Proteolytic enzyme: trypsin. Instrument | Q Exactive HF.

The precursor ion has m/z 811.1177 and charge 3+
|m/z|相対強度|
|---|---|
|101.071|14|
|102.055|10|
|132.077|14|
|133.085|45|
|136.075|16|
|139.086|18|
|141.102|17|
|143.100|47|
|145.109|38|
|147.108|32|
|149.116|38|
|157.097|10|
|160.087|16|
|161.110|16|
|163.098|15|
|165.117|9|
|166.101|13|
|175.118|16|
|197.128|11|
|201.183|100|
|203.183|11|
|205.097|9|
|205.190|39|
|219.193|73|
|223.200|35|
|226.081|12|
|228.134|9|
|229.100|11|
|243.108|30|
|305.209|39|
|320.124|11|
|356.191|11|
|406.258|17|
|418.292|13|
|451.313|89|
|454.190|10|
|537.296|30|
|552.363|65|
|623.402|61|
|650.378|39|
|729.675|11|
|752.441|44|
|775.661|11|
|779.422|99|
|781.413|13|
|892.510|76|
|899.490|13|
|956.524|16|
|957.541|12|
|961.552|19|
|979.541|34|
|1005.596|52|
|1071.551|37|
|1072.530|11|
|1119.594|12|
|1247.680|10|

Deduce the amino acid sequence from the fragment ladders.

Since the precursor at m/z 811.1177 has charge 3+, its neutral mass is 2430.331 Da.

y series, C-terminal end first, starting from the mass of water plus a proton (19.018):
y1 451.313: +432.295 = K(+304.21)
y2 552.363: +101.050 = T
y3 623.402: +71.039 = A
y4 752.441: +129.039 = E
y5 899.490: +147.049 = F
y6 956.524: +57.034 = G
y7 1071.551: +115.027 = D
Difference between MH+ and the last y ion: 1359.79 = a stretch of undetermined residues

b series, N-terminal end first, starting from the mass of a proton (1.007):
b1 406.258: +405.251 = T with the terminal +304.21
b2 537.296: +131.038 = M
b3 650.378: +113.082 = L/I
b4 779.422: +129.044 = E
b5 892.510: +113.088 = L/I
b6 1005.596: +113.086 = L/I
b8 1247.680: +242.084 = possibly N + Q

Across the two ladders, b 1247.680 to the complement of y 1071.551: 113.11 = L/I

So far the sequence reads (itraq8)-TMLELL[242.084]LDGFEATK(itraq8), with masses in place of the unread parts. Any L could be I.

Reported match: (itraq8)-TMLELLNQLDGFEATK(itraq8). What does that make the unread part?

Gap 242.084 -> NQ (242.102)
Calculated mass 2430.329 Da; observed 2430.331 Da.

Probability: 99%
Annotation: 101.071 -> Imm-Q; 102.055 -> Imm-E; 205.097 -> int(GF); 228.134 -> int(LN); 243.108 -> int(NQ); 305.209 -> cleaved tag; 320.124 -> int(DGF); 356.191 -> int(LNQ); 406.258 -> b(1); 451.313 -> y(1); 537.296 -> b(2); 552.363 -> y(2); 623.402 -> y(3); 650.378 -> b(3); 752.441 -> y(4); 779.422 -> b(4); 892.510 -> b(5); 899.490 -> y(5); 956.524 -> y(6); 1005.596 -> b(6); 1071.551 -> y(7); 1247.680 -> b(8)